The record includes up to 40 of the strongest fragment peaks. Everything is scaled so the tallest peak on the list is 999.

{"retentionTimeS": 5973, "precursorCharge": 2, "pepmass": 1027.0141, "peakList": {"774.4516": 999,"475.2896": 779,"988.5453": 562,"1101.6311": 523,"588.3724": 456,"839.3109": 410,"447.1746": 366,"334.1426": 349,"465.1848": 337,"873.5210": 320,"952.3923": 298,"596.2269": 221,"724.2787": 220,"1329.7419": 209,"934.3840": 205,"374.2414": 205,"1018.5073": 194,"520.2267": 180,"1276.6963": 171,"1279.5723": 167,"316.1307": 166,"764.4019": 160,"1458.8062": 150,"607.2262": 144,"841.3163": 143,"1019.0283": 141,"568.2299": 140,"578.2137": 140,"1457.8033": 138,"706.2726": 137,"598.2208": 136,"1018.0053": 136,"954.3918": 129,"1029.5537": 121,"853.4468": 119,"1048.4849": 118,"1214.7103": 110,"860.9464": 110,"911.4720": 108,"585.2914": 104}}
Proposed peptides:
  TMTMMQDILDVWLTVQK (confidence 99%)
Mods: none | Molecular formula: C90H149N21O27S3 | Explained intensity: 81%
Peak labels: 774.4516 [y6], 475.2896 [y4], 988.5453 [y8], 1101.6311 [y9], 588.3724 [y5], 839.3109 [b7], 447.1746 [b4-H2O], 334.1426 [b3], 465.1848 [b4], 873.5210 [y7], 952.3923 [b8], 596.2269 [b5], 724.2787 [b6], 1329.7419 [y11], 934.3840 [b8-H2O], 374.2414 [y3], 1018.5073 [p-NH3^2], 1279.5723 [b11], 316.1307 [b3-H2O], 1458.8062 [y12+i], 568.2299 [a5], 578.2137 [b5-H2O], 1457.8033 [y12], 706.2726 [b6-H2O], 1018.0053 [p-H2O^2], 1214.7103 [y10]

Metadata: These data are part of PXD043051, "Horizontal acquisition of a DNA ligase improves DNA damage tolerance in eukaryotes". Organism of origin: Adineta vaga. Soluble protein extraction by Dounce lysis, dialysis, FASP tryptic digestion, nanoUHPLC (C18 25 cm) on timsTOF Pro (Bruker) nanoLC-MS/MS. Recorded for this sample: material: whole animal soluble protein extract. Digest: trypsin. Recorded on timsTOF Pro.